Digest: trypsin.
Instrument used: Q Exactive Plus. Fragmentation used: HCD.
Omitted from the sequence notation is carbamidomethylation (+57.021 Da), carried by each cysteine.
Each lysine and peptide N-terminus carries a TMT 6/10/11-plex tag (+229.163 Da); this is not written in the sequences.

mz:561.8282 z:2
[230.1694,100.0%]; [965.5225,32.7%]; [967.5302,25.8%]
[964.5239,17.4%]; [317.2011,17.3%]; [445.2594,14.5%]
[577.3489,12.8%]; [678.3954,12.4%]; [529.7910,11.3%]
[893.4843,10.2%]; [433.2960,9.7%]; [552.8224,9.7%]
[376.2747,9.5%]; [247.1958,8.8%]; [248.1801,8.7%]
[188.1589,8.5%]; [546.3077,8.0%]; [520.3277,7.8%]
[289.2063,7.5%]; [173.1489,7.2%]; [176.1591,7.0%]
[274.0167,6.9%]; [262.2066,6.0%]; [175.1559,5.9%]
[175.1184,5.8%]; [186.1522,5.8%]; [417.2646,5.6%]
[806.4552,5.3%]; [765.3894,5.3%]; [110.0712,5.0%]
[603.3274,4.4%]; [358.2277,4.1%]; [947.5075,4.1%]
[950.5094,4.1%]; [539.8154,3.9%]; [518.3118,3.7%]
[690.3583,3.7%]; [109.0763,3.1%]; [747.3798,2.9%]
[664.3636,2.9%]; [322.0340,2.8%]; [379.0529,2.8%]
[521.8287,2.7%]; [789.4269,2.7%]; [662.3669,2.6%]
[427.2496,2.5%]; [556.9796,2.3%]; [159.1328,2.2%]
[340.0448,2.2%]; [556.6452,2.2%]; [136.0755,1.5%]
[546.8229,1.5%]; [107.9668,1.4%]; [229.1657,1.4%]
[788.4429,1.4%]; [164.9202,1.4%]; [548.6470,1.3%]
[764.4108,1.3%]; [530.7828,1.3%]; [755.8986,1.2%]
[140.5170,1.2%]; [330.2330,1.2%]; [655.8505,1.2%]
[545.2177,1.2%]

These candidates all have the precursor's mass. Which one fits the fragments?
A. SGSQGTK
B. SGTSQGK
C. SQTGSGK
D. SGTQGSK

Choose C, SQTGSGK.

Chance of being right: 99%
Matched peaks: y1 376.27, y2 433.30, y3 520.33, y4 577.35, y5 678.40, y6 806.46, b1 317.20, b2 445.26, b3 546.31, b4 603.33, b5 690.36, b6 747.38, y6-H2O 788.44, y6-NH3 789.43, b2-H2O 427.25, a1 289.21, a2 417.26, a3 518.31, a5 662.37, parent-H2O(2+) 552.82, intact tag 230.17